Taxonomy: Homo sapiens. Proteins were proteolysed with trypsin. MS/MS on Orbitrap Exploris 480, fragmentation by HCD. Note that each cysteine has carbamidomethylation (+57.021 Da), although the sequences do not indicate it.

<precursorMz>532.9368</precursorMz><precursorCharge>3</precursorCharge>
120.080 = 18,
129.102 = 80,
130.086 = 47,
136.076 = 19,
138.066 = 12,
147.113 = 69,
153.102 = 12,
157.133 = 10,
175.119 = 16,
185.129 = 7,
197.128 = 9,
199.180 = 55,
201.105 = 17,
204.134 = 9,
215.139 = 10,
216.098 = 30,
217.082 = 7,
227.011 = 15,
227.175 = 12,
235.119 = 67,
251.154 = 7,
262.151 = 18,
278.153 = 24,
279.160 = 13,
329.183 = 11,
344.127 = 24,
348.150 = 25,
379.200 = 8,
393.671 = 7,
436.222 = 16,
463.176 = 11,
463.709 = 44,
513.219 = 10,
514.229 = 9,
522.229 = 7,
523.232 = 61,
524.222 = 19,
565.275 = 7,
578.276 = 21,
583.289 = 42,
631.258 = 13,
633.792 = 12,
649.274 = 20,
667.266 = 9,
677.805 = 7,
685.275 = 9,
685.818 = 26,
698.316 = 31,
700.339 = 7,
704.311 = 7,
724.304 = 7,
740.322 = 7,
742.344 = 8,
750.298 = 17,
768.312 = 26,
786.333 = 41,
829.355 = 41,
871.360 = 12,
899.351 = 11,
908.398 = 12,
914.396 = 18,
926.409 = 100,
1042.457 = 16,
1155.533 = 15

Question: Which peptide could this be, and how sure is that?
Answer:
  LLSQLQQHEEESR 0.99

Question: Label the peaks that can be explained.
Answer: 199.180 -> a2, 786.333 -> y6, 685.818 -> y11²⁺, 768.312 -> y6-H2O, 578.276 -> y9²⁺, 649.274 -> y5, 262.151 -> y2, 914.396 -> y7, 175.119 -> y1, 1042.457 -> y8, 1155.533 -> y9, 631.258 -> y5-H2O, 633.792 -> y10-NH3²⁺, 227.175 -> b2, 329.183 -> int. LSQ, 513.219 -> y8-NH3²⁺, 393.671 -> y6²⁺

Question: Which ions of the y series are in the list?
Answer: y1, y2, y5, y6, y7, y8, y9 and y11.

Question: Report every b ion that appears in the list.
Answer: b2.

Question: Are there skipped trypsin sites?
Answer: Zero missed sites.

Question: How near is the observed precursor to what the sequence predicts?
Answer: Computed m/z 532.9374, giving -1.1 ppm error.